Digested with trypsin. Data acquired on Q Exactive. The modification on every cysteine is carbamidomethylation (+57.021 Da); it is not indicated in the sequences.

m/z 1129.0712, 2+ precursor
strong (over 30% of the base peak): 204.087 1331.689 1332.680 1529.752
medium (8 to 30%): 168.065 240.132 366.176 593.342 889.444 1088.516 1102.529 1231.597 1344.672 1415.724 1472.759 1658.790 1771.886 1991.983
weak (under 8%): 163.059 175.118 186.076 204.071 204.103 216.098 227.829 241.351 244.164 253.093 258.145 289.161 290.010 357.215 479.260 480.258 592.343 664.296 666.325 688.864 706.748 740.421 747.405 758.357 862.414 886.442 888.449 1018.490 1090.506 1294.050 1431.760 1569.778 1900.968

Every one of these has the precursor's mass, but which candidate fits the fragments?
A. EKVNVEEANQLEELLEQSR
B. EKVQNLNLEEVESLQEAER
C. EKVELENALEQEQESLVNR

Selected: C, EKVELENALEQEQESLVNR. Count the b and y ions that match: 3 for A, 3 for B and 11 for C.

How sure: confident
Peak identities:
175.118	y1
289.161	y2
1231.597	y10
1344.672	y11
1415.724	y12
1529.752	y13
1658.790	y14
1771.886	y15
886.442	y15^2
258.145	b2
357.215	b3
240.132	b2-H2O